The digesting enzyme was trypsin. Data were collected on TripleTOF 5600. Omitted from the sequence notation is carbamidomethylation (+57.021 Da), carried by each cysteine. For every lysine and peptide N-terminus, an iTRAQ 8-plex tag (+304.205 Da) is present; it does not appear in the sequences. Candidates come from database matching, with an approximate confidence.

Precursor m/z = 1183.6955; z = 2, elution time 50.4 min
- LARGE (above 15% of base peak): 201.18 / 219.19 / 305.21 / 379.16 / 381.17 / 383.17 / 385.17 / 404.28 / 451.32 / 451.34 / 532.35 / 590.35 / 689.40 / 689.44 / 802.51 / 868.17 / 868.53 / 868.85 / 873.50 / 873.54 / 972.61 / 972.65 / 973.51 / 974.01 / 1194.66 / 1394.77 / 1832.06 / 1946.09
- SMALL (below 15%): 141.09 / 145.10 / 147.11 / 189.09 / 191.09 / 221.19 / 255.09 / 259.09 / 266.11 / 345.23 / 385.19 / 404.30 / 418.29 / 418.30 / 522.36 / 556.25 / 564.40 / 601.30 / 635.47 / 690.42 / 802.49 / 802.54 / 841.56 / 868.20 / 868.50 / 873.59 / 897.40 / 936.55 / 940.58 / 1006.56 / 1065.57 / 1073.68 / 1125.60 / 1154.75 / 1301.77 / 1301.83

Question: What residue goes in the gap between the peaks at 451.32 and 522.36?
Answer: The residue mass of alanine (A) is 71.04, which matches the gap of 71.04.

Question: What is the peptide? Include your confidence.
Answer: VGEVIAVTVEEEGDIAK
Probability: 99%

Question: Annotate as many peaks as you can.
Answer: tag ion 305.21, b1 404.28, y1 451.32, y2 522.36, b3 590.35, b4 689.40, b5 802.49, b6 873.54, b7 972.61, y16-NH3²⁺ 973.51, y16-NH3²⁺ 13C 974.01, y7 1065.57, b10 1301.77

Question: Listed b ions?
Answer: b1, b3, b4, b5, b6, b7 and b10.